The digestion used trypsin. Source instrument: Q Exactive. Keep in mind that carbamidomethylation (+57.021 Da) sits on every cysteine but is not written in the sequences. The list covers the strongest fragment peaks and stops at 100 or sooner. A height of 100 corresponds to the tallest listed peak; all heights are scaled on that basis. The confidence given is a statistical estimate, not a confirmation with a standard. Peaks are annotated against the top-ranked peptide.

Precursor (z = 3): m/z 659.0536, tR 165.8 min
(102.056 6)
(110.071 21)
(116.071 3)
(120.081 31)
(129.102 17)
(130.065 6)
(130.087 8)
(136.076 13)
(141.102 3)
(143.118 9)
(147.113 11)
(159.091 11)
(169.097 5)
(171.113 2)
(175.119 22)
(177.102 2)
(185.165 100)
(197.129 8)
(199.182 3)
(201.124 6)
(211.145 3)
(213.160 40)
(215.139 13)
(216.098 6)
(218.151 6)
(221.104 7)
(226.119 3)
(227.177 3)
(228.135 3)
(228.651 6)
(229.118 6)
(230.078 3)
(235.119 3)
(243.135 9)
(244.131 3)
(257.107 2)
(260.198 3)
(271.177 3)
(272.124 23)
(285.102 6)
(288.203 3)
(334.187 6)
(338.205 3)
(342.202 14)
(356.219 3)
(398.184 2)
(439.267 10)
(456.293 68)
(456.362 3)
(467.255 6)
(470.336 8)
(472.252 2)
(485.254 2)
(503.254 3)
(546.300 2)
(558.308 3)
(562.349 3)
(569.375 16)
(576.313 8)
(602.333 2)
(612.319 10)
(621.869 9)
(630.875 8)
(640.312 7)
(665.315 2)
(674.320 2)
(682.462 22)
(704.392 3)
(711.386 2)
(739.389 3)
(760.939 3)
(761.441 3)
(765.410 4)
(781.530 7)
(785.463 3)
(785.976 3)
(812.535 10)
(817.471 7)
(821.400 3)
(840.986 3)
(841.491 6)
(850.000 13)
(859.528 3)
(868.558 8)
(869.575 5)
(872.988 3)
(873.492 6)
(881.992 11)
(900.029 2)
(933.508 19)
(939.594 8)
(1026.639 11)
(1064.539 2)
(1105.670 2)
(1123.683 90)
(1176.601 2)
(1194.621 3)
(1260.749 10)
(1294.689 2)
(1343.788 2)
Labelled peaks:
* 185.165 = a2
* 1123.683 = y11
* 456.293 = y4
* 213.160 = b2
* 175.119 = y1
* 682.462 = y6
* 110.071 = imm(H)
* 569.375 = y5
* 342.202 = b3
* 850.000 = y16-CH4SO 2+
* 215.139 = int(EL-CO)
* 881.992 = y16 2+
* 1026.639 = y10
* 439.267 = y4-NH3
* 1260.749 = y12
* 243.135 = int(EL)
* 621.869 = y12-H2O 2+
* 868.558 = y8
* 630.875 = y12 2+
* 939.594 = y9
* 817.471 = y15 2+
* 781.530 = y7
* 873.492 = y16-NH3 2+
* 102.056 = imm(E)
* 285.102 = int(M[Oxidation]H)
* 201.124 = int(VE-CO)
* 228.651 = y4 2+
* 229.118 = int(VE)
* 169.097 = int(PA)
* 562.349 = y11 2+
* 199.182 = int(LL-CO)
* 761.441 = y14 2+ 13C
* 235.119 = int(HP)
* 338.205 = int(ELL-H2O)
* 288.203 = y2
* 141.102 = int(PA-CO)
* 704.392 = y13 2+
* 227.177 = int(LL)
* 872.988 = y16-H2O 2+
* 211.145 = int(IP)
* 1194.621 = b11
* 760.939 = y14 2+
* 271.177 = y2-NH3
* 356.219 = int(ELL)
* 503.254 = int(ELLM[Oxidation])
* 398.184 = int(LM[Oxidation]H)
* 1176.601 = b11-H2O
* 257.107 = int(M[Oxidation]H-CO)
* 1343.788 = y13-CH4SO
* 1105.670 = y11-H2O
Best hit: LVELLM[Oxidation]HPSASVLIPALR (prob. 0.99)
Modified residues: oxidation on M6 | Chemical formula: C90H155N23O24S | Monoisotopic mass: 1974.1336 Da | Error: +2.7 ppm | Intensity explained: 67% | Order not fixed by the main ion series: L1-V2, P15-A16